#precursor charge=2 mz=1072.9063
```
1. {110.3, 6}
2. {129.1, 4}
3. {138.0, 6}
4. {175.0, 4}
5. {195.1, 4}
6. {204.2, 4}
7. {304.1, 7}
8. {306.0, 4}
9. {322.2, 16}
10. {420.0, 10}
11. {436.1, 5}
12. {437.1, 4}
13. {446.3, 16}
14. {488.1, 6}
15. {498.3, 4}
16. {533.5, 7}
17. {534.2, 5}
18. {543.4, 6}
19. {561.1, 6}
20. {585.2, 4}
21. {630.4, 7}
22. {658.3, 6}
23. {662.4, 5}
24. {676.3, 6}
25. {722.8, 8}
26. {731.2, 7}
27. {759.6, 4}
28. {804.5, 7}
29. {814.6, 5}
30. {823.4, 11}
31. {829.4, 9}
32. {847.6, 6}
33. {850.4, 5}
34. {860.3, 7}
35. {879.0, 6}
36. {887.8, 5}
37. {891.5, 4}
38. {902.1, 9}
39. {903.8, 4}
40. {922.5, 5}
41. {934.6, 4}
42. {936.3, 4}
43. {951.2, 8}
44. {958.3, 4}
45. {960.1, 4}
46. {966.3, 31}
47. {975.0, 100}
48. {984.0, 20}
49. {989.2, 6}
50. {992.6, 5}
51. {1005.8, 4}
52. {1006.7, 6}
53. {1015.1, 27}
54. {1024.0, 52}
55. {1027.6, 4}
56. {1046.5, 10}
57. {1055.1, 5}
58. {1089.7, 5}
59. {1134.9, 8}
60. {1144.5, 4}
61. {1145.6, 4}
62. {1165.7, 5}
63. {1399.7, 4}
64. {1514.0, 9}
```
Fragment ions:
- y(1)-H2O, 129.1
- b(3)-H3PO4, 322.2
- b(3), 420.0
- b(4)-H3PO4, 436.1
- y(4), 446.3
- b(4), 534.2
- y(5)-H2O, 543.4
- y(5), 561.1
- y(6)-H2O, 658.3
- y(6), 676.3
- y(7), 804.5
- b(7)-H3PO4, 829.4
- b(17)-H3PO4++, 951.2
- b(8)-H3PO4, 958.3
- precursor-H3PO4++, 1024.0
- y(10), 1089.7
- b(10)-H3PO4, 1144.5
- b(10)-H3PO4 iso1, 1145.6
Peptide matches:
1) HS[Phospho]DNPS[Phospho]EEGEVKDDGLEK	0.99
Modified residues: phosphorylation on S2 and phosphorylation on S6 | Formula: C80H127N23O42P2 | Theoretical neutral mass: 2143.7984 Da | Precursor mass error: -0.2 ppm | Bonds covered: 7 of 17 | Taxon: Homo sapiens | Precursor neutral mass: 2143.798 Da

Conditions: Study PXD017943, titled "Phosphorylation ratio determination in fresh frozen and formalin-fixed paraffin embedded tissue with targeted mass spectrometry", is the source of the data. The sample was obtained from Homo sapiens. Sample conditions: material: fresh frozen brain tissue; clinical group: glioblastoma multiforme. Data acquired on Orbitrap Fusion Lumos. Fragments were measured at unit resolution, so match them within 0.5 m/z.